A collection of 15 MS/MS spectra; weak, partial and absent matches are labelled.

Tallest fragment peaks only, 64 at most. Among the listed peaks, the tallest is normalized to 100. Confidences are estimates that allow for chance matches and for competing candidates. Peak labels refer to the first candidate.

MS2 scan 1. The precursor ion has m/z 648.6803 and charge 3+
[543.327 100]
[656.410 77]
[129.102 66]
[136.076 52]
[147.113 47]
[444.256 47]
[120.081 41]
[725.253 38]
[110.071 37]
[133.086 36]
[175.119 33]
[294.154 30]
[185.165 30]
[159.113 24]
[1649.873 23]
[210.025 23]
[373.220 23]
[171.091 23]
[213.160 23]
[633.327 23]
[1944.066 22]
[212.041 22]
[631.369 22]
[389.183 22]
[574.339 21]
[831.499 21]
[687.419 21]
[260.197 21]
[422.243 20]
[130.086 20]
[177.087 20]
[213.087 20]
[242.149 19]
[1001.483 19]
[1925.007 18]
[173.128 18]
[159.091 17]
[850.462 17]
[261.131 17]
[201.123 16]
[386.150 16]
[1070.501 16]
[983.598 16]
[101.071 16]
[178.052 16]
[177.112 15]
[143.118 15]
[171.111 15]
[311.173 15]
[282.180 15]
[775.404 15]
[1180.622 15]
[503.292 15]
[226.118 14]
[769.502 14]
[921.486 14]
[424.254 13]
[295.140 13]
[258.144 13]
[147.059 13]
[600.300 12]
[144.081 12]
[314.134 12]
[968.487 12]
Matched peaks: 175.119 [y(1)] | 373.220 [y(3)] | 444.256 [y(4)] | 543.327 [y(5)] | 656.410 [y(6)] | 769.502 [y(7)] | 775.404 [b(6)] | 101.071 [imm(Q)] | 120.081 [imm(F)]
Candidates:
1. FKELQEPEC[+71.0371]IIVAPTR 75%
2. other 25%

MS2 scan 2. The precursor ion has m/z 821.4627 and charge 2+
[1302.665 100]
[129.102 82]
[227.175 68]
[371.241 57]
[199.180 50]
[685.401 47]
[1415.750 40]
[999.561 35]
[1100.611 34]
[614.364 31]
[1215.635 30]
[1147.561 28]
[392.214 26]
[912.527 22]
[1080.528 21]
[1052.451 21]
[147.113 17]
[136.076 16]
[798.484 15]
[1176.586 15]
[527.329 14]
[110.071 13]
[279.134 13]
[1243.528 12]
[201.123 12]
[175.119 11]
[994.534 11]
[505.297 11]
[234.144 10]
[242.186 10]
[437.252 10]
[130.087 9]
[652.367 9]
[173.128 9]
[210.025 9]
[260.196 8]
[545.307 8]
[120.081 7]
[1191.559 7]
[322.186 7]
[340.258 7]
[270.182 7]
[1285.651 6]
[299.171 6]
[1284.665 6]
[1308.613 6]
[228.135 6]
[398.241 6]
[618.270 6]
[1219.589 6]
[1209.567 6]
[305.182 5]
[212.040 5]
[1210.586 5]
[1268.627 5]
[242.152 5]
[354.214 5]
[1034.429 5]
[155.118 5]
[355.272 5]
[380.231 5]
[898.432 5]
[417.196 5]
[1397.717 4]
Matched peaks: 175.119 [y(1)] | 371.241 [y(3)] | 527.329 [y(5)] | 614.364 [y(6)] | 685.401 [y(7)] | 798.484 [y(8)] | 912.527 [y(9)] | 999.561 [y(10)] | 1100.611 [y(11)] | 1215.635 [y(12)] | 1302.665 [y(13)] | 1415.750 [y(14)] | 227.175 [b(2)] | 340.258 [b(3)] | 354.214 [y(3)-NH3] | 1284.665 [y(13)-H2O] | 1285.651 [y(13)-NH3] | 199.180 [a(2)] | 173.128 [int(IS-CO)] | 201.123 [int(IS)] | 228.135 [int(NL)] | 299.171 [int(NLA)] | 417.196 [int(ISDT)]
Candidates:
1. LLISDTSNLASGVPVR 75%
2. other 25%

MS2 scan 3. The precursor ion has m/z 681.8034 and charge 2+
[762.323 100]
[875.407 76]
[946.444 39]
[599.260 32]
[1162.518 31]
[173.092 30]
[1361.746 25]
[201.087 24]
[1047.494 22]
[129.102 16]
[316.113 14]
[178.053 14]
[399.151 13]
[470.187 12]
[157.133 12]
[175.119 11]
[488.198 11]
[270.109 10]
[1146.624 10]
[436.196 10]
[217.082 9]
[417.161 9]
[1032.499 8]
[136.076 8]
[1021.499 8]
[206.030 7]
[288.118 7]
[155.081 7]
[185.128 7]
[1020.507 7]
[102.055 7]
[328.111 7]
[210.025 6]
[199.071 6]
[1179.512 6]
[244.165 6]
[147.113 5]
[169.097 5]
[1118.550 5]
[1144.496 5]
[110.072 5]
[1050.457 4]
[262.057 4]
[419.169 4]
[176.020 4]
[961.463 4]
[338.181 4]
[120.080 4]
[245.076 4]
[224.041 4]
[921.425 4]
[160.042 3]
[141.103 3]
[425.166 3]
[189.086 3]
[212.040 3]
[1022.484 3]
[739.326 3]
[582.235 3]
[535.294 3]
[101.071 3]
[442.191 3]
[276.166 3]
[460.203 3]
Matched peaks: nothing assigned
Candidates: no confident match

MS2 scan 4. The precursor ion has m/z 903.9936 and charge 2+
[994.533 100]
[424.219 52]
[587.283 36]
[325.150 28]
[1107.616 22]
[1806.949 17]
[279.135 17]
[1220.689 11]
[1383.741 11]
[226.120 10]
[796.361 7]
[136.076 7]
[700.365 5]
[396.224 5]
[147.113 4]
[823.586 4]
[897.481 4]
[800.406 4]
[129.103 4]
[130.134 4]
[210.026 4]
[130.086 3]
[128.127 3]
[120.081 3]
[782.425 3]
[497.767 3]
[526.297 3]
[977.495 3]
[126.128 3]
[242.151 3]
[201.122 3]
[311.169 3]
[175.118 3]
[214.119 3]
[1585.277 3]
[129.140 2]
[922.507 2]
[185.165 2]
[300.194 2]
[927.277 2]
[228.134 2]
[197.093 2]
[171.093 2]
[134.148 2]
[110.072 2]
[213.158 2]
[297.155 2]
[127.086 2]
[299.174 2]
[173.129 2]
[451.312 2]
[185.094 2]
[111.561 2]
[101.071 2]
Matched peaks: 175.118 [y(1)] | 897.481 [y(8)] | 994.533 [y(9)] | 497.767 [y(9)^2] | 1107.616 [y(10)] | 1220.689 [y(11)] | 1383.741 [y(12)] | 197.093 [b(2)] | 325.150 [b(3)] | 424.219 [b(4)] | 587.283 [b(5)] | 700.365 [b(6)] | 782.425 [y(7)-H2O] | 977.495 [y(9)-NH3] | 297.155 [a(3)] | 396.224 [a(4)] | 173.129 [int(LS-CO)] | 201.122 [int(LS)] | 226.120 [int(PQ)] | 228.134 [int(QV)] | 242.151 [int(QL)] | 101.071 [imm(Q)] | 136.076 [imm(Y)]
Candidates:
1. [+27.9949]-APQVYILPPPAEQLSR 90%

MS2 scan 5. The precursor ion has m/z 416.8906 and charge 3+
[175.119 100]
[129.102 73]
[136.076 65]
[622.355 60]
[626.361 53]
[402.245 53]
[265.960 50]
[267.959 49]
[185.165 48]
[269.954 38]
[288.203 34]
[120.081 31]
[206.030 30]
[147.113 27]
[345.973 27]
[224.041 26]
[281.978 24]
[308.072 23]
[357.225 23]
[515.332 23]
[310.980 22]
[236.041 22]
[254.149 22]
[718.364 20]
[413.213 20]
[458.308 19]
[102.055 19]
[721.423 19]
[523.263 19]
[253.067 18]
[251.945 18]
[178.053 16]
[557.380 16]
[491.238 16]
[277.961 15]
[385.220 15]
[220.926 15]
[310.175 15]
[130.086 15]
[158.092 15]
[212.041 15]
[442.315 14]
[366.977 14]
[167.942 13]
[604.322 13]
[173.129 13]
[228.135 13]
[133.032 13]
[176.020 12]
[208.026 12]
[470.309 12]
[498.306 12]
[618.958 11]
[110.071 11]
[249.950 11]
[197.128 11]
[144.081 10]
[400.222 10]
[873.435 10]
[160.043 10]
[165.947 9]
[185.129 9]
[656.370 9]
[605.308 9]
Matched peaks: 175.119 [y(1)] | 288.203 [y(2)] | 402.245 [y(3)] | 515.332 [y(4)] | 626.361 [y(5)] | 158.092 [y(1)-NH3] | 385.220 [y(3)-NH3] | 498.306 [y(4)-NH3] | 102.055 [imm(E)] | 136.076 [imm(Y)]
Candidates:
1. TKYETE[-18.0106]LNLR 60%
2. TKYET[-18.0106]ELNLR 15%
3. T[-18.0106]KYETELNLR 5%
4. TKYE[-18.0106]TELNLR 5%
Too few site-determining ions to place the modification firmly.

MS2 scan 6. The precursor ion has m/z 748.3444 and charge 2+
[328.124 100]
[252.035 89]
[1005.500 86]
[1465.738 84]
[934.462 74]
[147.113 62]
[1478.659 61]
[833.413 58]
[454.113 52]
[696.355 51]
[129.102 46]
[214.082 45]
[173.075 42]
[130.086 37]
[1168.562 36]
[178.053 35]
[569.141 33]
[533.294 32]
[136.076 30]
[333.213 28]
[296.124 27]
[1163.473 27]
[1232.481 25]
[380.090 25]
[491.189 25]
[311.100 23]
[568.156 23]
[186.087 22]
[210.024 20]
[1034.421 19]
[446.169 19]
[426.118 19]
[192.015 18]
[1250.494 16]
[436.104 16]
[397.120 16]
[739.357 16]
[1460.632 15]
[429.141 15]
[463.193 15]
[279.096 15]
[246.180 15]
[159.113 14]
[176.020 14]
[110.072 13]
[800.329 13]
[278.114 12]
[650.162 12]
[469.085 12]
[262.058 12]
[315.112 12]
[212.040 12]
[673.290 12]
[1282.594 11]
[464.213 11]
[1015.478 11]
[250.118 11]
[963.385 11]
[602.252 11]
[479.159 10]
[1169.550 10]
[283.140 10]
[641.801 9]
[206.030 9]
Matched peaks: 147.113 [y(1)] | 246.180 [y(2)] | 333.213 [y(3)] | 533.294 [y(5)] | 696.355 [y(6)] | 1168.562 [y(10)] | 1282.594 [y(11)] | 641.801 [y(11)^2] | 214.082 [b(2)] | 328.124 [b(3)] | 800.329 [b(7)] | 963.385 [b(8)] | 1034.421 [b(9)] | 1163.473 [b(10)] | 1250.494 [b(11)] | 129.102 [y(1)-H2O] | 130.086 [y(1)-NH3] | 311.100 [b(3)-NH3] | 1232.481 [b(11)-H2O] | 186.087 [a(2)] | 110.072 [imm(H)] | 136.076 [imm(Y)]
Candidates:
1. [+27.9949]-ANNHATYYAESVK 65%
2. other 35%

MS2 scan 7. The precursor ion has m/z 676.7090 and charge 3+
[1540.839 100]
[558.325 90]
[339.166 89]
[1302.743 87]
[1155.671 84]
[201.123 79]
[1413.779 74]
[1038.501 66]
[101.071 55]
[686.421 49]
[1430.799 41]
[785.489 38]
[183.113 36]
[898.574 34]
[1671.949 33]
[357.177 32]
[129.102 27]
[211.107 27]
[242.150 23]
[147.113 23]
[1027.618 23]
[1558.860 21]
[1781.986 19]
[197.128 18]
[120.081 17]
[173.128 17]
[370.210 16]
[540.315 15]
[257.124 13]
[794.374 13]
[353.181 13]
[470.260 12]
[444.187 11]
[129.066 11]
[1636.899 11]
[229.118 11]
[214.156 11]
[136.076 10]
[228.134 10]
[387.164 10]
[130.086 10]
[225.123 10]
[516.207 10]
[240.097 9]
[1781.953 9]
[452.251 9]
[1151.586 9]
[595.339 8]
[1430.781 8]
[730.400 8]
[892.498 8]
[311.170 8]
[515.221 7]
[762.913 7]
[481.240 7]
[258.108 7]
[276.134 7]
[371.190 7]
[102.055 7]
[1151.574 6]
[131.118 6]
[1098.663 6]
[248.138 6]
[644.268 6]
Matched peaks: 147.113 [y(1)] | 558.325 [y(6)] | 686.421 [y(7)] | 785.489 [y(8)] | 898.574 [y(9)] | 1027.618 [y(10)] | 1098.663 [y(11)] | 1155.671 [y(12)] | 1302.743 [y(13)] | 1430.799 [y(14)] | 1558.860 [y(15)] | 1671.949 [y(16)] | 229.118 [b(2)] | 357.177 [b(3)] | 470.260 [b(4)] | 129.102 [y(1)-H2O] | 130.086 [y(1)-NH3] | 540.315 [y(6)-H2O] | 1413.779 [y(14)-NH3] | 1540.839 [y(15)-H2O] | 1781.986 [y(17)-H2O] | 211.107 [b(2)-H2O] | 339.166 [b(3)-H2O] | 452.251 [b(4)-H2O] | 102.055 [a(1)] | 201.123 [a(2)] | 129.066 [int(GA)] | 214.156 [int(QL-CO)] | 228.134 [int(VQ)] | 240.097 [int(GAE-H2O)] | 242.150 [int(QL)] | 248.138 [int(QF-CO)] | 257.124 [int(QQ)] | 258.108 [int(GAE)] | 276.134 [int(QF)] | 370.210 [int(QLQ)] | 371.190 [int(GAEL)] | 101.071 [imm(Q)] | 120.081 [imm(F)]
Candidates:
1. EVQLQQFGAELVKPGASVK 75%
2. other 25%

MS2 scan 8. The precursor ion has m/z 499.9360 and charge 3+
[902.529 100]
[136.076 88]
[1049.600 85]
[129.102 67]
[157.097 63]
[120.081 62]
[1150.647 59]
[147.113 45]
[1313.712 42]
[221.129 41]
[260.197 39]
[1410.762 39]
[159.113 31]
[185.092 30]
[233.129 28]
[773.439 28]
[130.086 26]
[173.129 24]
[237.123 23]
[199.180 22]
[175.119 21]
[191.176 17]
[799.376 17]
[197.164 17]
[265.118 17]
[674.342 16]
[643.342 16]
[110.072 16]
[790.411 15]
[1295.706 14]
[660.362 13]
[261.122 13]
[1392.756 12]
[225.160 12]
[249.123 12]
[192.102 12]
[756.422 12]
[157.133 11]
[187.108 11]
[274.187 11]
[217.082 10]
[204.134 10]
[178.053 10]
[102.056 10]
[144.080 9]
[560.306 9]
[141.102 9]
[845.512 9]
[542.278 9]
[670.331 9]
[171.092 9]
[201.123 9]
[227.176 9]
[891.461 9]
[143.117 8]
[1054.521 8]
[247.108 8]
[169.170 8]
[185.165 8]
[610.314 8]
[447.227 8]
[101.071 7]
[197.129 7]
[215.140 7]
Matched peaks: 147.113 [y(1)] | 260.197 [y(2)] | 845.512 [y(8)] | 902.529 [y(9)] | 1049.600 [y(10)] | 1150.647 [y(11)] | 1410.762 [y(13)] | 129.102 [y(1)-H2O] | 130.086 [y(1)-NH3] | 1392.756 [y(13)-H2O] | 102.056 [imm(E)] | 120.081 [imm(F)] | 136.076 [imm(Y)]
Candidates:
1. SYPTFGGGTKLEIK 98%
Termini: one end was not made by the enzyme

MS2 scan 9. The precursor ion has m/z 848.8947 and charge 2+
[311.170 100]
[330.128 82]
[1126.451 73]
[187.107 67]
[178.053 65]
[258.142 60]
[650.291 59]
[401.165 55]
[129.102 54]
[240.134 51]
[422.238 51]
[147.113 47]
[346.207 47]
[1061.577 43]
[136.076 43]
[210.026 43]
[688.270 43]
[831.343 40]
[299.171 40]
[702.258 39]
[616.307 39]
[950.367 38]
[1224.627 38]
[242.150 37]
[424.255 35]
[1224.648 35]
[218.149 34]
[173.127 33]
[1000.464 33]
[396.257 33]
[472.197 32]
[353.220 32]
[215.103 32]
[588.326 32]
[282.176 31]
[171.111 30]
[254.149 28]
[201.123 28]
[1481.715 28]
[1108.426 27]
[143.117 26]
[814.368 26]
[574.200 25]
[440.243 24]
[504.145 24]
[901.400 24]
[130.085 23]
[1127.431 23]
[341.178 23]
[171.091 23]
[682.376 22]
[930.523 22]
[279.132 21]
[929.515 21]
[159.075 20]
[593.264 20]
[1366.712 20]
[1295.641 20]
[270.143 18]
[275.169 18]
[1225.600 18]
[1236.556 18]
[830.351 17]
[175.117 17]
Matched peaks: nothing assigned
Candidates: unidentified

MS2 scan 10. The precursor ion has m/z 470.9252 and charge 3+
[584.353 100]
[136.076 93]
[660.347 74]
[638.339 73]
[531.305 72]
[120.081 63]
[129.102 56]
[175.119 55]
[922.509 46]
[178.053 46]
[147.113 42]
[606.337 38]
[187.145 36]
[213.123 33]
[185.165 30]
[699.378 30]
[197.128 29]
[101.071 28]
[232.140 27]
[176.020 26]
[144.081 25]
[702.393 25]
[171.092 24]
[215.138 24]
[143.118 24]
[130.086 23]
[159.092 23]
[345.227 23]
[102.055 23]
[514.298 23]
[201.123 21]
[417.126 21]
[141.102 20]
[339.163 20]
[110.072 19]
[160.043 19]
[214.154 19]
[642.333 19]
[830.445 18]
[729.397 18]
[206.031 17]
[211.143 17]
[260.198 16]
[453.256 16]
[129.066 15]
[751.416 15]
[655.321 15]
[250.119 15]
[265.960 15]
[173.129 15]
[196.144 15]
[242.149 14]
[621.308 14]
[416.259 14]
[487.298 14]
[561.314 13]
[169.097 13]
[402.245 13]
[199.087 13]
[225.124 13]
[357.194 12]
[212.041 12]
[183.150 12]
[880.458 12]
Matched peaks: 175.119 [y(1)] | 232.140 [y(2)] | 345.227 [y(3)] | 531.305 [y(4)] | 660.347 [y(5)] | 830.445 [y(7)] | 453.256 [b(4)] | 638.339 [b(6)] | 751.416 [b(7)] | 880.458 [b(8)] | 642.333 [y(5)-H2O] | 621.308 [b(6)-NH3] | 101.071 [a(1)] | 357.194 [int(WIG)] | 102.055 [imm(E)] | 159.092 [imm(W)]
Candidates:
1. QR[+14.0157]PGQGLEWIGR 85%
2. other 15%

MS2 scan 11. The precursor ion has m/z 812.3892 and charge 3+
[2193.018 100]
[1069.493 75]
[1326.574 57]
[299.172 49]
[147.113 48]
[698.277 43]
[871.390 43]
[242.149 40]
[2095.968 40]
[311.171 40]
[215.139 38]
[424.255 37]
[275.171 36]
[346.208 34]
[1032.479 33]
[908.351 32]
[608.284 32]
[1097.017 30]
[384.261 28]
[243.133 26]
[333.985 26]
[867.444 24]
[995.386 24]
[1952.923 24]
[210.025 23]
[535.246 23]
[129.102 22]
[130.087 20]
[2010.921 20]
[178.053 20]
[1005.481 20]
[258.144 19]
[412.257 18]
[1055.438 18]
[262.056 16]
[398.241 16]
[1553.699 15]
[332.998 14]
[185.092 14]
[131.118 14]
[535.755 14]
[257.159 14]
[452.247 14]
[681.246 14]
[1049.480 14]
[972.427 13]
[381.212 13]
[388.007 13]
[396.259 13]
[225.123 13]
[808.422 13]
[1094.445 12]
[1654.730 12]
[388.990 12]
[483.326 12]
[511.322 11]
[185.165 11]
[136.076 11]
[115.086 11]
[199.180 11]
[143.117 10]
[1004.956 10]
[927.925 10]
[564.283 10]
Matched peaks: 147.113 [y(1)] | 972.427 [y(7)] | 1069.493 [y(8)] | 535.246 [y(8)^2] | 1326.574 [y(10)] | 1553.699 [y(12)] | 1654.730 [y(13)] | 871.390 [y(14)^2] | 927.925 [y(15)^2] | 1004.956 [y(17)^2] | 2095.968 [y(18)] | 2193.018 [y(19)] | 1097.017 [y(19)^2] | 243.133 [b(2)] | 129.102 [y(1)-H2O] | 130.087 [y(1)-NH3] | 225.123 [b(2)-H2O] | 215.139 [a(2)] | 452.247 [int(PSGPI)]
Candidates:
1. LEPSGPISTINPC[+57.0215]PPC[+57.0215]KE[+14.0157]C[+57.0215]HK 65%
2. LEPSGPISTINPC[+57.0215]PPC[+57.0215]K[+14.0157]EC[+57.0215]HK 25%
Too few site-determining ions to place the modification firmly.

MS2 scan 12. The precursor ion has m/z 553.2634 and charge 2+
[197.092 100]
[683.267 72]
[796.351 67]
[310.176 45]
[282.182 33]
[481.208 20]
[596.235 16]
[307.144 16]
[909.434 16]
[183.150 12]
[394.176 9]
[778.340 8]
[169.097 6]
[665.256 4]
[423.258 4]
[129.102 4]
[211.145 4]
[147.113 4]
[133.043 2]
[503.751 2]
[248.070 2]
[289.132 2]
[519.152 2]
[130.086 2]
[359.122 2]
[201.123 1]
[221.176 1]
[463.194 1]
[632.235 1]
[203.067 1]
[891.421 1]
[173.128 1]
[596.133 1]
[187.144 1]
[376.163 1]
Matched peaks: 147.113 [y(1)] | 307.144 [y(2)] | 394.176 [y(3)] | 481.208 [y(4)] | 596.235 [y(5)] | 683.267 [y(6)] | 796.351 [y(7)] | 909.434 [y(8)] | 503.751 [y(9)^2] | 197.092 [b(2)] | 310.176 [b(3)] | 423.258 [b(4)] | 129.102 [y(1)-H2O] | 130.086 [y(1)-NH3] | 289.132 [y(2)-H2O] | 376.163 [y(3)-H2O] | 463.194 [y(4)-H2O] | 665.256 [y(6)-H2O] | 778.340 [y(7)-H2O] | 891.421 [y(8)-H2O] | 169.097 [a(2)] | 282.182 [a(3)] | 173.128 [int(LS-CO)] | 183.150 [int(PI-CO)] | 201.123 [int(LS)] | 203.067 [int(SD)] | 211.145 [int(PI)] | 248.070 [int(SC[+57.0215])] | 133.043 [imm(C(cam))]
Candidates:
1. [+27.9949]-APILSDSSC[+57.0215]K 90%

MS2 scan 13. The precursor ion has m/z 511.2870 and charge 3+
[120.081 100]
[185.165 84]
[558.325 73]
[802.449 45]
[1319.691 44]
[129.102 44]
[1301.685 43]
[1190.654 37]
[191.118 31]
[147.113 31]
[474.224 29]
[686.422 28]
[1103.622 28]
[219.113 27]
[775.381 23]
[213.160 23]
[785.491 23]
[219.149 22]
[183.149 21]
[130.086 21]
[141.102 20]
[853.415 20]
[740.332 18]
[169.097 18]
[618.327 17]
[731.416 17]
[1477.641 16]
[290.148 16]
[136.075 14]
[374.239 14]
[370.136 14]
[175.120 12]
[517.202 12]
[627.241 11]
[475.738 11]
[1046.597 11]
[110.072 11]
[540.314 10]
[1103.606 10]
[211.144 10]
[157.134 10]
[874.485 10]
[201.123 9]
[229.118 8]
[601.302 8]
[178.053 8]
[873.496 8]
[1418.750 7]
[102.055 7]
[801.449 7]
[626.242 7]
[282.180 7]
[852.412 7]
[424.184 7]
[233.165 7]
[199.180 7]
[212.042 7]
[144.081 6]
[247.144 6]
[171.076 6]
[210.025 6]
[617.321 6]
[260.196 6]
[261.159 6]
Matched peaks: 147.113 [y(1)] | 260.196 [y(2)] | 558.325 [y(6)] | 686.422 [y(7)] | 785.491 [y(8)] | 1046.597 [y(11)] | 1103.622 [y(12)] | 1190.654 [y(13)] | 1319.691 [y(14)] | 1418.750 [y(15)] | 213.160 [b(2)] | 129.102 [y(1)-H2O] | 130.086 [y(1)-NH3] | 540.314 [y(6)-H2O] | 1301.685 [y(14)-H2O] | 185.165 [a(2)] | 201.123 [int(SL)] | 219.149 [int(FV-CO)] | 229.118 [int(VE)] | 247.144 [int(FV)] | 102.055 [imm(E)] | 120.081 [imm(F)]
Candidates:
1. LVESGGGFVKPGGSLK 75%
2. other 25%

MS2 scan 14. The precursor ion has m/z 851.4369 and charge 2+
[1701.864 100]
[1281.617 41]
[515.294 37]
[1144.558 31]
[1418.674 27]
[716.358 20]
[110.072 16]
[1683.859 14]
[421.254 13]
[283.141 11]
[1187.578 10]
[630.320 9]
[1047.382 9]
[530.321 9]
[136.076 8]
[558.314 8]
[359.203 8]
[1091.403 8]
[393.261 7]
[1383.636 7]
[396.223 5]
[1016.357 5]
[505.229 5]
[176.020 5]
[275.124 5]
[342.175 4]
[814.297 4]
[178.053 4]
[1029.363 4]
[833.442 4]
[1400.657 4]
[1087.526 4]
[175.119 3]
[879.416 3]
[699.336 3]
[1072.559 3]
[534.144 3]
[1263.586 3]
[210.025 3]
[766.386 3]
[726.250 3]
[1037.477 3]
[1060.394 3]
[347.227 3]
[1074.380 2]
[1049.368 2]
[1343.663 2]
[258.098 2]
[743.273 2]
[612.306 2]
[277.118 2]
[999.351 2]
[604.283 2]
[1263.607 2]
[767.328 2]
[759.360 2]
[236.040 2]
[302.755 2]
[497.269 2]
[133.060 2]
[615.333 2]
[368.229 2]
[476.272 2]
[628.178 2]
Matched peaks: 175.119 [y(1)] | 359.203 [y(3)] | 515.294 [y(5)] | 630.320 [y(6)] | 759.360 [y(7)] | 1087.526 [y(10)] | 1144.558 [y(11)] | 1281.617 [y(12)] | 1418.674 [y(13)] | 766.386 [y(14)^2] | 421.254 [b(4)] | 558.314 [b(5)] | 615.333 [b(6)] | 1072.559 [b(10)] | 1187.578 [b(11)] | 1343.663 [b(13)] | 342.175 [y(3)-NH3] | 612.306 [y(6)-H2O] | 1263.607 [y(12)-H2O] | 1400.657 [y(13)-H2O] | 393.261 [a(4)] | 530.321 [a(5)] | 1701.864 [precursor] | 275.124 [int(HH)] | 110.072 [imm(H)]
Candidates:
1. GLIHHGTNLEDGVPSR 75%
2. other 25%

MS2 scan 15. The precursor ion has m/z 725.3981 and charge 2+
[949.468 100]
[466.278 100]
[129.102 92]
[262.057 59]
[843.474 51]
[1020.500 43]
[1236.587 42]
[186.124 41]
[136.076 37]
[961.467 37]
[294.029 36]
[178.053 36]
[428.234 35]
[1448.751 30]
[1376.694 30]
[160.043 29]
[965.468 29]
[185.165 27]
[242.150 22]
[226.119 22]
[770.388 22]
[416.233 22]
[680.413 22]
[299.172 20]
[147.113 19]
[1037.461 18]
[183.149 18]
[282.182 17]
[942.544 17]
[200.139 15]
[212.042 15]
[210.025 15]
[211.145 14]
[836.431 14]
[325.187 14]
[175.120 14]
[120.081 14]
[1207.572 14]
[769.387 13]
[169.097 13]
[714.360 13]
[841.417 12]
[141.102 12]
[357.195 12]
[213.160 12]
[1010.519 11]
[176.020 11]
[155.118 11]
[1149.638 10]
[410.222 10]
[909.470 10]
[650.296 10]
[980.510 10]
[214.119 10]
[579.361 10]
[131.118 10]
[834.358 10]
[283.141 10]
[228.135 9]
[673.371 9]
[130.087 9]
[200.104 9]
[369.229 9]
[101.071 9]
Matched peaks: 175.120 [y(1)] | 369.229 [y(3)] | 466.278 [y(4)] | 579.361 [y(5)] | 680.413 [y(6)] | 843.474 [y(7)] | 942.544 [y(8)] | 200.104 [b(2)] | 283.141 [b(3)] | 770.388 [b(7)] | 1149.638 [y(10)-H2O] | 325.187 [int(PQV)] | 101.071 [imm(Q)] | 136.076 [imm(Y)]
Candidates:
1. AQT[-18.0106]PQVYTIPPPR 80%
2. other 20%

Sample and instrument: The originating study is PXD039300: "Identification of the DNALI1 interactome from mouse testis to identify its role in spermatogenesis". The sample was sourced from Mus musculus. Anti-DNALI1 immunoprecipitation from mouse testis was analysed by LC-MS/MS to identify DNALI1-interacting proteins during spermatogenesis. Testis from Dnali1 knockout mice served as the negative control for the wild-type pull-down. The peptides result from digestion with trypsin. Where isotope peaks gave a fragment's charge, it was converted to its singly charged m/z.